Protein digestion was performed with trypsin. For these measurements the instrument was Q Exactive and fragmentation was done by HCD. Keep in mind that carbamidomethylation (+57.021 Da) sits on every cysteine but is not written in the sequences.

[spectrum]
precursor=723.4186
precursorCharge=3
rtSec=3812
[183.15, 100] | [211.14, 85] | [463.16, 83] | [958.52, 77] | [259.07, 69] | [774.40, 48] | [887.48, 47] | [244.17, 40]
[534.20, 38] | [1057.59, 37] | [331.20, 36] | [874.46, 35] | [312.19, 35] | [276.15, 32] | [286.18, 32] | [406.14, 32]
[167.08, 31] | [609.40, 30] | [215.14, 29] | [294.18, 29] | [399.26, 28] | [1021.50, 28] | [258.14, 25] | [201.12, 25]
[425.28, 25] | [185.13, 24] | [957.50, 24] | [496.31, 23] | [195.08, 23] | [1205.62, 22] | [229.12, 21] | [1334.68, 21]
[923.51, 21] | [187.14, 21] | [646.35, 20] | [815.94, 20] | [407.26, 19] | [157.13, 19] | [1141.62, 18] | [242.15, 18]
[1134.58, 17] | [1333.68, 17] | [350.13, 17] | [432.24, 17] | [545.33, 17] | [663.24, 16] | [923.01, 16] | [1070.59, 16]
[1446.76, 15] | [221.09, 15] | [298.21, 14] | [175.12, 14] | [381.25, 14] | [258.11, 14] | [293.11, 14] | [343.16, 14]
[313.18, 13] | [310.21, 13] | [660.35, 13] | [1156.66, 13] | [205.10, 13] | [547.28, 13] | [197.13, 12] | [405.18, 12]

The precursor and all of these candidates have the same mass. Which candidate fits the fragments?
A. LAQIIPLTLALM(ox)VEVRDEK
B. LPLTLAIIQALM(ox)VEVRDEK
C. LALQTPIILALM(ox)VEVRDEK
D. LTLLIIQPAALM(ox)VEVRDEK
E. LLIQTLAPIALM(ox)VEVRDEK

LPLTLAIIQALM(ox)VEVRDEK, labeled B.

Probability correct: 99%
Labelled peaks: 183.15 a2; 211.14 b2; 258.14 y2-18; 276.15 y2; 286.18 int TLA; 294.18 int PLT-18; 298.21 int LAI; 312.19 int PLT; 313.18 int IQA; 399.26 int LTLA; 407.26 b4-18; 425.28 b4; 496.31 int PLTLA; 547.28 y4; 609.40 b6; 646.35 y5; 815.94 y14^2; 874.46 y7; 923.01 y16^2; 923.51 y16^2 iso1; 957.50 y8-64; 1021.50 y8; 1070.59 y9-64; 1134.58 y9; 1141.62 y10-64; 1205.62 y10; 1333.68 y11; 1334.68 y11 iso1; 1446.76 y12